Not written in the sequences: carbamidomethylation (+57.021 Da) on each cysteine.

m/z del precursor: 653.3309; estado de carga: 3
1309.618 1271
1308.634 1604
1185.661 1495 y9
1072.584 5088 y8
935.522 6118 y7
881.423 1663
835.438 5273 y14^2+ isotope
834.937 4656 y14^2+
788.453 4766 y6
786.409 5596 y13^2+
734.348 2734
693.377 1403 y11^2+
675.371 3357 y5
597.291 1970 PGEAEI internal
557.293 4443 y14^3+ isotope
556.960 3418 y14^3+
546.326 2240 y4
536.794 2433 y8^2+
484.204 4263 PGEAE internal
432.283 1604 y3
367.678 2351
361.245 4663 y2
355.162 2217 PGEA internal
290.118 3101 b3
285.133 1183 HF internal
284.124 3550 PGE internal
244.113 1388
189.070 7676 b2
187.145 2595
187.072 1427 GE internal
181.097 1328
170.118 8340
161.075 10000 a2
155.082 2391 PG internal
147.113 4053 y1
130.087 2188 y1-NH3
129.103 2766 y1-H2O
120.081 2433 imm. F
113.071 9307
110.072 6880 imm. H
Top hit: GMTPGEAEIHFLENAK[+86.0368]K
ID confidence: 0.90
Modified residues: hydroxyisobutyrylation on K16 | Calculated mass: 1956.9615 Da | Mass error: +4.8 ppm | Intensity explained: 78% | Cleavages seen: 13 of 16 | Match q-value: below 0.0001 | Protein's organism: Mus musculus

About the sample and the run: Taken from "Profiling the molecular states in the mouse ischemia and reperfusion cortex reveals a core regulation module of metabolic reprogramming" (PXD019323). The sample was prepared from Mus musculus. enzyme=trypsin. Measured on Q Exactive Plus (HCD).